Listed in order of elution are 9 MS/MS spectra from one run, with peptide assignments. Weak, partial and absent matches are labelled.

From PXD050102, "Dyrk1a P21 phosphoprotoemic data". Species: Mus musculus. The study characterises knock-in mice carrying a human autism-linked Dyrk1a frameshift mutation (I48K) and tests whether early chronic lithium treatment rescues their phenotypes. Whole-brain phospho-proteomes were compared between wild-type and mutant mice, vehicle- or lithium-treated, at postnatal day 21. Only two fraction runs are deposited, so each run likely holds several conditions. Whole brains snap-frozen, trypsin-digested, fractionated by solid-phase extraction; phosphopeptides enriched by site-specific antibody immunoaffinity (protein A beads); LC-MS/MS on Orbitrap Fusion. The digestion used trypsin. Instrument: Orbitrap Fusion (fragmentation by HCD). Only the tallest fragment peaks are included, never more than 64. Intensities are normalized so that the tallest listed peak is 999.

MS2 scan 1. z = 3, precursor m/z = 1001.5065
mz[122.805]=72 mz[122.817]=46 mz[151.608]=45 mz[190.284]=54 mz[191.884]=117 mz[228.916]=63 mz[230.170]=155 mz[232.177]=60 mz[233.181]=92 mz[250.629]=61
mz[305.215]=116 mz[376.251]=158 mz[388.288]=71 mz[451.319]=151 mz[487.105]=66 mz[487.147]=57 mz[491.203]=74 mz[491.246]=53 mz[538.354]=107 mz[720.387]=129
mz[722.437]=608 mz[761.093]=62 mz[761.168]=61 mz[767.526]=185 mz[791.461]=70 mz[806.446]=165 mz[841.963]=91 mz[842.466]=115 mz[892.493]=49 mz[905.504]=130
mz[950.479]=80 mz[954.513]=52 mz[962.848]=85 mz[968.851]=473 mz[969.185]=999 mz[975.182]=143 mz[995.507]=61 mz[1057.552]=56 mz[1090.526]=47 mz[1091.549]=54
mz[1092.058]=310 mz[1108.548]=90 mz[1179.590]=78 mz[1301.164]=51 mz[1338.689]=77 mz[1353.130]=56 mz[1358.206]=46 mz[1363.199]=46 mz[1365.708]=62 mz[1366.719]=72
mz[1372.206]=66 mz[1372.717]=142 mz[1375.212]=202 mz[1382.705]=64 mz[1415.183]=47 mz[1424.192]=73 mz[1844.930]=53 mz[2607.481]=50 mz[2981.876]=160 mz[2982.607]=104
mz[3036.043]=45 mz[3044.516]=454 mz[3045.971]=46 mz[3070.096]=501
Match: (tmtpro)-AGSAETESAAK(tmtpro)ATTDNS(ph)PSSK(tmtpro) [confident]
Formula: C103[13C]21H208N27[15N]6O49P
Precursor error: -2.9 ppm
Share of listed intensity explained: 50%
Cleavages seen: 13 of 20
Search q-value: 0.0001
What each peak is:
parent-H3PO4+++ isotope 969.185
y4 722.437
parent-H3PO4+++ 968.851
b17-H3PO4++ 1092.058
b11++ 806.446
b1 376.251
y1 451.319
y6-H3PO4 905.504
b5 720.387
whole tag 305.215
b12++ isotope 842.466
y2 538.354
b12++ 841.963
b9 1108.548
b7 950.479
b10 1179.590
y5-H3PO4 791.461
parent-H2O+++ 995.507
b16++ 1057.552
y15++ 1091.549
b13++ 892.493
b9-H2O 1090.526

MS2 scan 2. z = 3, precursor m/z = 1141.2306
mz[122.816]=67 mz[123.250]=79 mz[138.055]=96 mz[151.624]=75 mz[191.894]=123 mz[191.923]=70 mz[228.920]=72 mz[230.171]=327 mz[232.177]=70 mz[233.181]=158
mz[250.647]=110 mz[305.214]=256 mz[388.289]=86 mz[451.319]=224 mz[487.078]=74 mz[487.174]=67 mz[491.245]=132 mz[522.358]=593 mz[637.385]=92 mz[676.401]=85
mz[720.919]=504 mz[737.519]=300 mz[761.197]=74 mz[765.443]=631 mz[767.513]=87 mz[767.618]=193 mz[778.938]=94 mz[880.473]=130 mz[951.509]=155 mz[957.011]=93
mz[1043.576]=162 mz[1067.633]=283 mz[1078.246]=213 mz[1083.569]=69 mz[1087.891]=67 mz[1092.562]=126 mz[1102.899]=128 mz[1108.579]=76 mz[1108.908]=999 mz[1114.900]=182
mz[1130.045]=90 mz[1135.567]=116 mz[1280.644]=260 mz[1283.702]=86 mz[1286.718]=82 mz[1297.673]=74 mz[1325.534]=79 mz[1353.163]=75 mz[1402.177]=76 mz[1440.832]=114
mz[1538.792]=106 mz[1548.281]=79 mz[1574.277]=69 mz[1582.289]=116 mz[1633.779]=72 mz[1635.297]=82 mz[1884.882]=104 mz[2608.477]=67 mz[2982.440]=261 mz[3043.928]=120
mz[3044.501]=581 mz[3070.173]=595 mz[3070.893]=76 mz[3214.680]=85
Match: (tmtpro)-K(tmtpro)GTGDC(cam)S(ph)DEEVDGK(tmtpro)ADGADAK(tmtpro) [confident]
Formula: C114[13C]28H234N29[15N]8O54PS
Precursor error: -4.8 ppm
Share of listed intensity explained: 34%
Cleavages seen: 10 of 20
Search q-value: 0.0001
What each peak is:
y5 765.443
y2 522.358
y9++ 720.919
b1 737.519
b5 1067.633
whole tag 305.214
y1 451.319
y7 951.509
y6 880.473
parent-NH3+++ 1135.567
y9 1440.832
y13++ 957.011
y3 637.385
internal DGK(tmtpro)A 676.401
parent-H3PO4+++ 1108.579

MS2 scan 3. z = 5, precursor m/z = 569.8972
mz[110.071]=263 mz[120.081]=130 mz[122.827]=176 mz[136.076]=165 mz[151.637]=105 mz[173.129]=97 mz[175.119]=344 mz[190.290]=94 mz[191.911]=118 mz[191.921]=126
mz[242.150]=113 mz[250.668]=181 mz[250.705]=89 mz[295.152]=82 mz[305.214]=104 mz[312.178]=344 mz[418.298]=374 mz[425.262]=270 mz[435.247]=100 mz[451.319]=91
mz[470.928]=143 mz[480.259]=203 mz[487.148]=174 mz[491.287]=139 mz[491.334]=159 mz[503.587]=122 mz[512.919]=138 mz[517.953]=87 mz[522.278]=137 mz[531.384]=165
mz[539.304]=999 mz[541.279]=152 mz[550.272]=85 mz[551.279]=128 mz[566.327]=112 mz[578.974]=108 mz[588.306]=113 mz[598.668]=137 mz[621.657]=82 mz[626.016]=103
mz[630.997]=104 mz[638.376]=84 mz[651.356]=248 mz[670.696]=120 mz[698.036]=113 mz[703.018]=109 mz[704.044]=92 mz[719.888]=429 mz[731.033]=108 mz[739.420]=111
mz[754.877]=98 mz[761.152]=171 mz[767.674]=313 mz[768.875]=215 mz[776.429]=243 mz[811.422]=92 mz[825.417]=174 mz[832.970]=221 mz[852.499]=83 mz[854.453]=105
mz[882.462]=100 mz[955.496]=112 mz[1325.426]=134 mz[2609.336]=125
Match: (tmtpro)-ILATEDRS(ph)EHLIQTDTVNLHR [possible]; or (tmtpro)-ILAT(ph)EDRSEHLIQTDTVNLHR [possible]
What each peak is, assuming the first:
y4 539.304
b10-H3PO4++ 719.888
b1 418.298
y1 175.119
y2 312.178
y3 425.262
Imm-H 110.071
b9-H3PO4++ 651.356
b11-H3PO4++ 776.429
b12-H3PO4++ 832.970
b10++ 768.875
b11++ 825.417
b2 531.384
b10+++ 512.919
y4-NH3 522.278
b12+++ 588.306
internal IQ 242.150
y8 955.496
y6 739.420
b15+++ 703.018
y7 854.453
whole tag 305.214
b13+++ 630.997
y5 638.376
y2-NH3 295.152

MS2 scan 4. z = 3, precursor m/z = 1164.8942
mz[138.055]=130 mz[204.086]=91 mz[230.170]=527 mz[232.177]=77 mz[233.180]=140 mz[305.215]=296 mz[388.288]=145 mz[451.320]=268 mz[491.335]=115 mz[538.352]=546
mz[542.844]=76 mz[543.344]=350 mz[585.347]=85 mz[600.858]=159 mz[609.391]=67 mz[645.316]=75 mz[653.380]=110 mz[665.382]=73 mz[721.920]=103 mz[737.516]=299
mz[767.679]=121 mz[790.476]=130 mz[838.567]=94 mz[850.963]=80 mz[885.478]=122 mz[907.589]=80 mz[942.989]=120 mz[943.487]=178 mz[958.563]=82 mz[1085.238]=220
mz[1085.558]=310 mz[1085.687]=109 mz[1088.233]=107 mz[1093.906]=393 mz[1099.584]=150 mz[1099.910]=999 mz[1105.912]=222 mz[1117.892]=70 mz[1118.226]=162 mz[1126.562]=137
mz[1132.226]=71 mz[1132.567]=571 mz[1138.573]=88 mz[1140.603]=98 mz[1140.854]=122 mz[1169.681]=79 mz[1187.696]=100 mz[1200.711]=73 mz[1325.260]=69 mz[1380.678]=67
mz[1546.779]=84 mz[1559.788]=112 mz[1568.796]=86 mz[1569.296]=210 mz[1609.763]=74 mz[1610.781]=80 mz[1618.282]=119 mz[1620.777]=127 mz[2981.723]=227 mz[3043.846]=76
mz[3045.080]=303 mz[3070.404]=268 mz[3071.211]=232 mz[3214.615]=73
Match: (tmtpro)-K(tmtpro)TS(ph)FDENDS(ph)EELEDK(tmtpro)DSK(tmtpro) [probable]
Formula: C118[13C]28H236N26[15N]8O58P2
Precursor error: -3.8 ppm
Share of listed intensity explained: 29%
Cleavages seen: 10 of 17
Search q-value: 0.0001
What each peak is:
y2 538.352
y4++ 543.344
b1 737.516
whole tag 305.215
y1 451.320
y11-H3PO4++ isotope 943.487
y5++ 600.858
y10-H3PO4++ 885.478
y11-H3PO4++ 942.989
y3 653.380
y4 1085.687
y7++ 721.920
b2 838.567
b5-H3PO4++ 585.347
y9++ 850.963
b3-H3PO4 907.589
b5-H3PO4 1169.681
y5 1200.711
y6++ 665.382

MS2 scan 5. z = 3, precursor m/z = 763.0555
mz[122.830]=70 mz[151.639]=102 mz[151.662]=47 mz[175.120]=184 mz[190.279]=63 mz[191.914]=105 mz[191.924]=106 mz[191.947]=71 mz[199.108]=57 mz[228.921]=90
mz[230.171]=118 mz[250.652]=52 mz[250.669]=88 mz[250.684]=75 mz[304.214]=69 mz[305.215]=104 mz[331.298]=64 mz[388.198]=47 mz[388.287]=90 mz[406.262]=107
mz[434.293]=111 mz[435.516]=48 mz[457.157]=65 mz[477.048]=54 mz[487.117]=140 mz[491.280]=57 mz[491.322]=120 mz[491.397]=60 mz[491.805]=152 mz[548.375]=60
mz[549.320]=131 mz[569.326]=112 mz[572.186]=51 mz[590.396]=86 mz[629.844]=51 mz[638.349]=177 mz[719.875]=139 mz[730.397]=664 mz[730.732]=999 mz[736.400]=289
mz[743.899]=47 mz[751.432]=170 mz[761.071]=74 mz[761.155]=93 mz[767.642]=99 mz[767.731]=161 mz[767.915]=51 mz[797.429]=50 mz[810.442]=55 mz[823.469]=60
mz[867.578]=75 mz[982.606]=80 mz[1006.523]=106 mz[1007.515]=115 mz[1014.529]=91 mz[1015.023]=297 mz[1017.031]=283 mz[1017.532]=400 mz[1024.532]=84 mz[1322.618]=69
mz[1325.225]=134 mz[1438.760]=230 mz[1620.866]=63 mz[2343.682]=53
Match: (tmtpro)-TYS(ph)LPEDDDFIK(tmtpro)R [confident]
Formula: C87[13C]14H158N19[15N]4O34P
Precursor error: +0.7 ppm
Share of listed intensity explained: 47%
Cleavages seen: 8 of 12
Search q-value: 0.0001
What each peak is:
parent-H3PO4+++ isotope 730.732
parent-H3PO4+++ 730.397
y9 1438.760
y1 175.120
b3-H3PO4 638.349
b4-H3PO4 751.432
y5++ 491.805
y9++ 719.875
y6++ 549.320
b2 569.326
y4++ 434.293
b1 406.262
whole tag 305.215
y2-NH3 590.396
y5 982.606
y4 867.578
y2++ 304.214
b9-H3PO4 1322.618
internal PEDD 457.157
y11-H3PO4 1620.866
internal PEDDD 572.186
y10-NH3++ 767.915

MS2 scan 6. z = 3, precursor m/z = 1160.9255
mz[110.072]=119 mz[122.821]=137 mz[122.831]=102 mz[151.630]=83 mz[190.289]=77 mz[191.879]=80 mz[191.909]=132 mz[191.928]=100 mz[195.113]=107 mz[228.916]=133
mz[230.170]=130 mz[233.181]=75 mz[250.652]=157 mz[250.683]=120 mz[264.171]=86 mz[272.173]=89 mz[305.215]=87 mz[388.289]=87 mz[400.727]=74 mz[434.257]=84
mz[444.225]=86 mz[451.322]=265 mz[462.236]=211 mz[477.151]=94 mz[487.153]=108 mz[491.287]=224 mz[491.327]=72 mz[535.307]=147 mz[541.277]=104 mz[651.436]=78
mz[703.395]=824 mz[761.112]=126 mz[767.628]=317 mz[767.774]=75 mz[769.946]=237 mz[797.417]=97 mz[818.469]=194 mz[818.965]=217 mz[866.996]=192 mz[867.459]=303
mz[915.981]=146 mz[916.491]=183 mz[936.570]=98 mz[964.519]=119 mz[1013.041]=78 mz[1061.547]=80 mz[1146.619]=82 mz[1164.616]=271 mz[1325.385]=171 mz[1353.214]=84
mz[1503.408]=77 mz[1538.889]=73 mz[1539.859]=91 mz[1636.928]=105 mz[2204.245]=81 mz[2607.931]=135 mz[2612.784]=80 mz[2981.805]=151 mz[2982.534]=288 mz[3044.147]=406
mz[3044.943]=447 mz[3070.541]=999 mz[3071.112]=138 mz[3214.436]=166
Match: (tmtpro)-ETPAPPPST(ph)PPPPPPPPPEIS(ph)PSTSLK(tmtpro) [likely]; or (tmtpro)-ETPAPPPS(ph)TPPPPPPPPPEIS(ph)PSTSLK(tmtpro) [unlikely]
What each peak is, assuming the first:
b4 703.395
y13++ 867.459
b9-H3PO4 1164.616
y1 451.322
y12-H3PO4++ 769.946
y13-H3PO4++ isotope 818.965
y13-H3PO4++ 818.469
y14-H3PO4++ 866.996
b2 535.307
y14++ 915.981
y15++ 964.519
y6 936.570
whole tag 305.215
b1 434.257
y3 651.436
y16++ 1013.041
y12-H3PO4 1538.889

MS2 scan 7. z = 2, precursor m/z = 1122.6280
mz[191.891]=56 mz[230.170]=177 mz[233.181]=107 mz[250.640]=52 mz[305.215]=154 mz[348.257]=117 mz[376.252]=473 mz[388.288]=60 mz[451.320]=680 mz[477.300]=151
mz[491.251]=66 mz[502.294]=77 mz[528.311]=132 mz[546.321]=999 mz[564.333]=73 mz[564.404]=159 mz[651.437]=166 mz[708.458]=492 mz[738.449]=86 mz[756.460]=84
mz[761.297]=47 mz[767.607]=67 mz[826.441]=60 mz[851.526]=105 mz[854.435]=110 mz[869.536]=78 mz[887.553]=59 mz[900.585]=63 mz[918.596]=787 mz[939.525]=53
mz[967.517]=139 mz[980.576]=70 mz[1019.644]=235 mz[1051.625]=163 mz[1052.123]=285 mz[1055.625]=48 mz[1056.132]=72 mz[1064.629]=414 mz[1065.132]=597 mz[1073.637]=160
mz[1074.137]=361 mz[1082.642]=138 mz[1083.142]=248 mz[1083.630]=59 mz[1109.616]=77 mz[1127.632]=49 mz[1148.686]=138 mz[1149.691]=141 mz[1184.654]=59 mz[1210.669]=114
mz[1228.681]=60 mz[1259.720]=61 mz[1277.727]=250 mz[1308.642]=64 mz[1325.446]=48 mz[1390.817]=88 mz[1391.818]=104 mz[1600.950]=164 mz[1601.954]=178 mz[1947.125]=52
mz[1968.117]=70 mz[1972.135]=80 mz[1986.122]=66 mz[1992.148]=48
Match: (tmtpro)-ATS(ph)PLIEETPIGSIK(tmtpro) [confident]
Formula: C85[13C]14H169N18[15N]4O33P
Precursor error: +4.6 ppm
Share of listed intensity explained: 64%
Cleavages seen: 12 of 14
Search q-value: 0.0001
What each peak is:
b3-H3PO4 546.321
y6 918.596
y1 451.320
y4 708.458
b1 376.252
parent-H3PO4++ isotope 1074.137
y9 1277.727
y7 1019.644
y12 isotope 1601.954
y3 651.437
y12 1600.950
parent-H3PO4++ 1073.637
y2 564.404
whole tag 305.215
b2 477.300
y8 isotope 1149.691
b6 967.517
y8 1148.686
a1 348.257
b5 854.435
y10 isotope 1391.818
y10 1390.817
b5-H3PO4 756.460
b6-H3PO4 869.536
b9-H2O 1308.642
y6-H2O 900.585
y9-H2O 1259.720
b9-H3PO4 1228.681
a5 826.441
a6 939.525
b8-H3PO4 1127.632

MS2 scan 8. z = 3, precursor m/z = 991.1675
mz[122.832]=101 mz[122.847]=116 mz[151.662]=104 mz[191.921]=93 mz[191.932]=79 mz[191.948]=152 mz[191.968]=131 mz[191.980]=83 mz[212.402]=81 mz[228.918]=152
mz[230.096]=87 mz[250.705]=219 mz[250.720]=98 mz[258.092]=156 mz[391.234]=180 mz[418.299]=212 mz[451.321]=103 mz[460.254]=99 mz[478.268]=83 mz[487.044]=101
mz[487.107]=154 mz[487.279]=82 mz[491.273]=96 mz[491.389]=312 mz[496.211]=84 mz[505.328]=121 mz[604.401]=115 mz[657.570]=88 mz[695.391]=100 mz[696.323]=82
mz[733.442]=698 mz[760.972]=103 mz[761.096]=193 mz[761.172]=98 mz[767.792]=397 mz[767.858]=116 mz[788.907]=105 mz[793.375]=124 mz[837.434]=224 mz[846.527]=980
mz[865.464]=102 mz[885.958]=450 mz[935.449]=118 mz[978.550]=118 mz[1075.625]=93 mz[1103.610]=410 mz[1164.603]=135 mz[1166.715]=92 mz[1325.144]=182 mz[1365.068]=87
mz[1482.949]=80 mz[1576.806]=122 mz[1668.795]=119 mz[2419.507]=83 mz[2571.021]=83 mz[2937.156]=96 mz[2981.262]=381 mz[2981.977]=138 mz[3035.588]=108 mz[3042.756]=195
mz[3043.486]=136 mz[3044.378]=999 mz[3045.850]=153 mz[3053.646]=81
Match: (tmtpro)-LSVEIPC(cam)PPPVSEADLS(ph)TDEK(tmtpro) [possible]; or (tmtpro)-LSVEIPC(cam)PPPVSEADLST(ph)DEK(tmtpro) [possible]
What each peak is, assuming the first:
b5 846.527
b4 733.442
y14-H3PO4++ 885.958
b7 1103.610
y13-H3PO4++ 837.434
b1 418.299
internal PPPV 391.234
y8-H3PO4 1164.603
y12-H3PO4 1576.806
b2 505.328
y6-H3PO4 978.550
b3 604.401
y12-H3PO4++ 788.907
y1 451.321
y5-H3PO4 865.464
y3 695.391
internal PPPVS 478.268
y9++ 696.323

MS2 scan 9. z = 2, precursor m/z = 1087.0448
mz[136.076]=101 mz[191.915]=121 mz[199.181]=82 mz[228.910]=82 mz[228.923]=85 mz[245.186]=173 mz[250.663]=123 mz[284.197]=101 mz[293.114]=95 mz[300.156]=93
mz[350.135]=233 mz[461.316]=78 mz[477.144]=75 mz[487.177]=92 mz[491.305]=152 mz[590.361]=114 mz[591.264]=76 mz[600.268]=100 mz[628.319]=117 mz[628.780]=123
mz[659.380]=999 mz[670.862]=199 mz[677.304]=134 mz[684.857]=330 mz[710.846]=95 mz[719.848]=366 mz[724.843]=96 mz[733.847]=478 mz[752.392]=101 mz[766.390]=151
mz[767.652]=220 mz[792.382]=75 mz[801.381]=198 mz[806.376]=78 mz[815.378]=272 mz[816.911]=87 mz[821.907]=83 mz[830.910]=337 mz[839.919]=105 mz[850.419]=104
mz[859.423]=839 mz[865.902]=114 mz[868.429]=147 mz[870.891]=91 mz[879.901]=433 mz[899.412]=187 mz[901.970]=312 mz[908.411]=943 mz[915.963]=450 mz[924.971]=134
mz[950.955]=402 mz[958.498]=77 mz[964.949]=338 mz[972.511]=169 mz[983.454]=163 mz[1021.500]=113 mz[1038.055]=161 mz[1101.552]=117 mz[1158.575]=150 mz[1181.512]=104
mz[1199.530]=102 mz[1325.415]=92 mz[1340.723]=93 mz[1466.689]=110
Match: (tmtpro)-RES(ph)PESEGPIYEGLIL [confident]
Formula: C87[13C]7H151N20[15N]2O34P
Precursor error: +3.4 ppm
Share of listed intensity explained: 68%
Cleavages seen: 12 of 15
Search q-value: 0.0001
What each peak is:
b3-H3PO4 659.380
b13++ 908.411
b13-H3PO4++ 859.423
b10++ 733.847
b14-H3PO4++ 915.963
b12++ 879.901
b14++ 964.949
b12-H3PO4++ 830.910
b10-H3PO4++ 684.857
b11++ 815.378
internal YEG 350.135
b13-H2O++ 899.412
y2 245.186
b6-H3PO4 972.511
b5 983.454
parent-H3PO4++ 1038.055
b11-H3PO4++ 766.390
b8-H3PO4 1158.575
b9++ 677.304
b8++ 628.780
b9-H3PO4++ 628.319
b7-H3PO4 1101.552
b2 590.361
b15++ 1021.500
b10 1466.689
b7-H2O 1181.512
b7 1199.530
internal GLI 284.197
Imm-Y 136.076
b10-H2O++ 724.843
internal YE 293.114
internal EGL 300.156
b12-H2O++ 870.891
b1 461.316
b11-H2O++ 806.376